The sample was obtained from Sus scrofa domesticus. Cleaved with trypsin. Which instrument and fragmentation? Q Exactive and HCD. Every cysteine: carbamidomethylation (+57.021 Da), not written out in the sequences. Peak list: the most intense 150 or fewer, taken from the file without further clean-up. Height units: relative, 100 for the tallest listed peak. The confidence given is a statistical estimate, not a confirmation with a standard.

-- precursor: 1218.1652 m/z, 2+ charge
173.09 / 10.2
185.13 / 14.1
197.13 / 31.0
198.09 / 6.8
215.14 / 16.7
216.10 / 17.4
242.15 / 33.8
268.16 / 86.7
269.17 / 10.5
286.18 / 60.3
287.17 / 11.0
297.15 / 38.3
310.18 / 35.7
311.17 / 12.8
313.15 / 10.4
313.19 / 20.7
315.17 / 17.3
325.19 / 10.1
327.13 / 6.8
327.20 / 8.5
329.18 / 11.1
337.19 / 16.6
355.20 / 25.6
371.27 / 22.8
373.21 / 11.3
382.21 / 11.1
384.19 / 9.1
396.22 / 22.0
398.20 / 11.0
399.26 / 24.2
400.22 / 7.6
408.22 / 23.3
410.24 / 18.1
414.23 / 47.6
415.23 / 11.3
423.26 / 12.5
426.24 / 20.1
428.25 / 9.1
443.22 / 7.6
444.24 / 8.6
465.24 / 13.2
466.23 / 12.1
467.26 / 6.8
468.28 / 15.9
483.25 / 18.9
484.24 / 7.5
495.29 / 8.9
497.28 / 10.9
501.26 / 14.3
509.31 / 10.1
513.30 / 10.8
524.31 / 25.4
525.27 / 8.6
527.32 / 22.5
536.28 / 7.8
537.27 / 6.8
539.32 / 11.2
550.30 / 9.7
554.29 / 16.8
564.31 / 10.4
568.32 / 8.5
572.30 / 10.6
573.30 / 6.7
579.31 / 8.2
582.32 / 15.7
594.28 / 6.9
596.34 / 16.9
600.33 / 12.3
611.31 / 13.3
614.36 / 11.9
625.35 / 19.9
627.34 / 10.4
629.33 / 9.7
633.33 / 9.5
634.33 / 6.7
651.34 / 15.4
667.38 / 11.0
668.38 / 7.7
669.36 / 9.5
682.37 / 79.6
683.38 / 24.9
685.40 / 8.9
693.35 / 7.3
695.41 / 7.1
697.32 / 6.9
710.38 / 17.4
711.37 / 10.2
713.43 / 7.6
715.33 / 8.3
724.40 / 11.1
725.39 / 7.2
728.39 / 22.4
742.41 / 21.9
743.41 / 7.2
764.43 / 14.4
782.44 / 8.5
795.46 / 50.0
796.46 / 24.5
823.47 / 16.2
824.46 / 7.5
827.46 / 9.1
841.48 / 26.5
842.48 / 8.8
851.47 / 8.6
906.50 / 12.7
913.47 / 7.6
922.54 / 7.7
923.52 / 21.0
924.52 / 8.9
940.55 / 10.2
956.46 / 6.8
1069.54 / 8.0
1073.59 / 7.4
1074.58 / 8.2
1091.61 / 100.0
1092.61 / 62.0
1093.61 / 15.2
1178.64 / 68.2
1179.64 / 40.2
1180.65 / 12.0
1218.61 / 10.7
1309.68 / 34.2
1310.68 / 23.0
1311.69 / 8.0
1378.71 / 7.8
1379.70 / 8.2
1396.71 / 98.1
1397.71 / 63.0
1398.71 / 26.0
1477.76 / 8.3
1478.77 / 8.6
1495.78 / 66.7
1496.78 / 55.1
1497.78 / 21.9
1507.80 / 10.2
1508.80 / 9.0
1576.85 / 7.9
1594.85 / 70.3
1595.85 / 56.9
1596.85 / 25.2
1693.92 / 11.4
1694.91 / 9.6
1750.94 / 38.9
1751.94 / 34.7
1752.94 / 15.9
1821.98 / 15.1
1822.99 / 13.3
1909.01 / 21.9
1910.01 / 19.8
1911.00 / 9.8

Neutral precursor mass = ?
Using (m/z − 1.00728) × 2, the mass is 2434.316 Da.

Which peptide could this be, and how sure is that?
1. ITALQSAGVVVSMSPAQLGTTIYK - 0.99

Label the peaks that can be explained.
y(2) at 310.18, y(3) at 423.26, y(4) at 524.31, y(5) at 625.35, y(6) at 682.37, y(7) at 795.46, y(8) at 923.52, y(10) at 1091.61, y(11) at 1178.64, y(12) at 1309.68, y(13) at 1396.71, y(14) at 1495.78, y(15) at 1594.85, y(16) at 1693.92, y(17) at 1750.94, y(18) at 1821.98, y(19) at 1909.01, b(2) at 215.14, b(3) at 286.18, b(4) at 399.26, b(5) at 527.32, b(8) at 742.41, b(9) at 841.48, b(10) at 940.55, y(8)-NH3 at 906.50, y(10)-H2O at 1073.59, y(10)-NH3 at 1074.58, y(13)-H2O at 1378.71, y(14)-H2O at 1477.76, b(2)-H2O at 197.13, b(3)-H2O at 268.16, b(5)-H2O at 509.31, b(6)-H2O at 596.34, b(7)-H2O at 667.38, b(8)-H2O at 724.40, b(9)-H2O at 823.47, b(9)-NH3 at 824.46, b(10)-H2O at 922.54, a(4) at 371.27, internal TA at 173.09, internal AL at 185.13, internal QS-H2O at 198.09, internal QS at 216.10, internal LQ at 242.15, internal PAQ at 297.15, internal LQS-H2O at 311.17, internal ALQ at 313.19, internal SAGV at 315.17, internal AGVV at 327.20, internal LQS at 329.18, internal LGTT at 373.21, internal SPAQ at 384.19, internal ALQS at 400.22, internal PAQL at 410.24, internal TALQ at 414.23, internal PAQLG at 467.26, b(3)-H2O iso1 at 269.17, internal TALQ iso1 at 415.23, b(7)-H2O iso1 at 668.38, y(6) iso1 at 683.38, b(8) iso1 at 743.41, y(7) iso1 at 796.46, b(9) iso1 at 842.48, y(8) iso1 at 924.52, y(10) iso1 at 1092.61, y(10) iso2 at 1093.61, y(11) iso1 at 1179.64, y(11) iso2 at 1180.65, y(12) iso1 at 1310.68, y(12) iso2 at 1311.69, y(13)-H2O iso1 at 1379.70, y(13) iso1 at 1397.71, y(13) iso2 at 1398.71, y(14)-H2O iso1 at 1478.77, y(14) iso1 at 1496.78, y(14) iso2 at 1497.78, y(15) iso1 at 1595.85, y(15) iso2 at 1596.85, y(16) iso1 at 1694.91, y(17) iso1 at 1751.94, y(17) iso2 at 1752.94, y(18) iso1 at 1822.99, y(19) iso1 at 1910.01, y(19) iso2 at 1911.00

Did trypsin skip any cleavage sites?
None.

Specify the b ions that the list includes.
b2, b3, b4, b5, b8, b9 and b10.

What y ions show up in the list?
y2, y3, y4, y5, y6, y7, y8, y10, y11, y12, y13, y14, y15, y16, y17, y18 and y19.